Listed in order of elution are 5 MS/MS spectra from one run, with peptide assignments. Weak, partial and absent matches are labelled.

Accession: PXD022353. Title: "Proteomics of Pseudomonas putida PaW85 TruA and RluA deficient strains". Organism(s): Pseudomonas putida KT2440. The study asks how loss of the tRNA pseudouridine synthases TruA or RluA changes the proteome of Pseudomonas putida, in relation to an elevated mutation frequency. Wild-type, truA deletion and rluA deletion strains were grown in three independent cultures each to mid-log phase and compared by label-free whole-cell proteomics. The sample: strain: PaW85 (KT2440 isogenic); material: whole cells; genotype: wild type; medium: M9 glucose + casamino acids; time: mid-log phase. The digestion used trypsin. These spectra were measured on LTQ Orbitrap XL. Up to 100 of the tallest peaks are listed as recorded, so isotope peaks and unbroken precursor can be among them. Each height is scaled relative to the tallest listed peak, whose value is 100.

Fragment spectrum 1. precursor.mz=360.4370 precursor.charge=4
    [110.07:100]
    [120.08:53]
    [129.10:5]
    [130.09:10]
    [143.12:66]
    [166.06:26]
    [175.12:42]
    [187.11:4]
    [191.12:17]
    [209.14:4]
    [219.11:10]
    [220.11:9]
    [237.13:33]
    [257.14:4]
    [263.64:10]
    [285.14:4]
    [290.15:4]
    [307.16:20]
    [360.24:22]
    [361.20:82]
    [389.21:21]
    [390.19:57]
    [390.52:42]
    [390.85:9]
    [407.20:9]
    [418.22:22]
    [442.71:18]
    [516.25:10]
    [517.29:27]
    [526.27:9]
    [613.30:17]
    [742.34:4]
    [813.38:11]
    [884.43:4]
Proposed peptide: AVVHFAAESHVDR as its M+1 isotope (confidence 90%)
Mods: none
Elemental formula: C63H96N20O19
Theoretical neutral mass: 1436.7161 Da
Backbone bonds with an ion: 10 of 12
Order not fixed by the main ion series: A1-V3
What each peak is:
110.07: H immonium
120.08: F immonium
143.12: a2
175.12: y1
191.12: int FA-CO
209.14: int VH-CO
219.11: int FA
237.13: int VH
257.14: int HF-CO
263.64: y4++
285.14: int HF
290.15: y2
307.16: y5++
389.21: y3
390.19: y10+++
390.52: y10+++ isotope
390.85: y10+++ 2nd isotope
407.20: y7++
442.71: y8++
516.25: y9++
526.27: y4
613.30: y5
742.34: y6
813.38: y7
884.43: y8

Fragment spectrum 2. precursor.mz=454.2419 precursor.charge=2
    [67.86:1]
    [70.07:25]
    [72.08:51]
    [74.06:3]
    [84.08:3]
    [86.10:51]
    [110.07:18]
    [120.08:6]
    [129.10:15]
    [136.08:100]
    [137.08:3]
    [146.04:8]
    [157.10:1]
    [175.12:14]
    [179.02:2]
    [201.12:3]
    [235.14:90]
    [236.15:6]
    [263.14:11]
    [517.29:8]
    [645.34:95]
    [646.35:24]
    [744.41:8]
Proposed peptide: YVGAGVWR (confidence 80%)
What each peak is:
72.08: V immonium
129.10: int VG-CO
136.08: Y immonium
137.08: Y immonium isotope
157.10: int VG
175.12: y1
235.14: a2
236.15: a2 isotope
263.14: b2
517.29: y4
645.34: y6
646.35: y6 isotope
744.41: y7

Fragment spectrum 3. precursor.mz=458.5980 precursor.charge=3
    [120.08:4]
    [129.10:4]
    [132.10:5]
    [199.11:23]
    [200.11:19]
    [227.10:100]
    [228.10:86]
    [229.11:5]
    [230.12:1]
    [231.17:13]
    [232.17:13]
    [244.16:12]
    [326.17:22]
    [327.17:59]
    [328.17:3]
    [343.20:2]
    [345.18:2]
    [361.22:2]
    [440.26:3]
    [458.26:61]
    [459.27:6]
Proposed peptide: unidentified

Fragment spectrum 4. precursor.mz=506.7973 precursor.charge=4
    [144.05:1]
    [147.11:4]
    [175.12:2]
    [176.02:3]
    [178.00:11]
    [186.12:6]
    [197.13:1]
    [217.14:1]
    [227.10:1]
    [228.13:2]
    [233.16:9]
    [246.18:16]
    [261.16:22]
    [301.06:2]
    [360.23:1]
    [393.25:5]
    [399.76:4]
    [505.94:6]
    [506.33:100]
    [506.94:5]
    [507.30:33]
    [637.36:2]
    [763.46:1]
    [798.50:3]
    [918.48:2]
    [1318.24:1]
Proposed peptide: unknown

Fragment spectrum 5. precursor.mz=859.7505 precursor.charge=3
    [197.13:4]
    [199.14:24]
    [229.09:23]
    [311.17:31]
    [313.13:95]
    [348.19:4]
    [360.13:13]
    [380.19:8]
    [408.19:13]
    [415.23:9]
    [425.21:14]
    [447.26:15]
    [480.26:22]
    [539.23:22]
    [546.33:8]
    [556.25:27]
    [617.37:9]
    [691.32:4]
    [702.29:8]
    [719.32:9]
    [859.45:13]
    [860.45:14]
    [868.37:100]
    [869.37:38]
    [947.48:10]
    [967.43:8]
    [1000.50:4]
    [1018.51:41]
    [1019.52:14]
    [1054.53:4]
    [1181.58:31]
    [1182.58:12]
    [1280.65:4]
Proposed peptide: VVSFLASDGAAYVTGATVPVNGGMYM (confidence 90%)
Mods: none
Elemental formula: C115H177N27O36S2
Theoretical neutral mass: 2576.2291 Da
Mass error: +0.2 ppm
Backbone bonds with an ion: 10 of 25
Protein's organism: Pseudomonas putida
Order not fixed by the main ion series: S3-L5, S7-A10, T14-T17, P19-M24, Y25-M26
What each peak is:
197.13: int VP
199.14: b2
229.09: int NGG
311.17: int PVN
313.13: y2
348.19: int SFL
360.13: int NGGM
415.23: b4-H2O
425.21: int PVNGG
447.26: int VSFL
546.33: b5
556.25: int PVNGGM
617.37: b6
868.37: y8
869.37: y8 isotope
947.48: b10
967.43: y9
1000.50: b11-H2O
1018.51: b11
1019.52: b11 isotope
1181.58: b12
1182.58: b12 isotope
1280.65: b13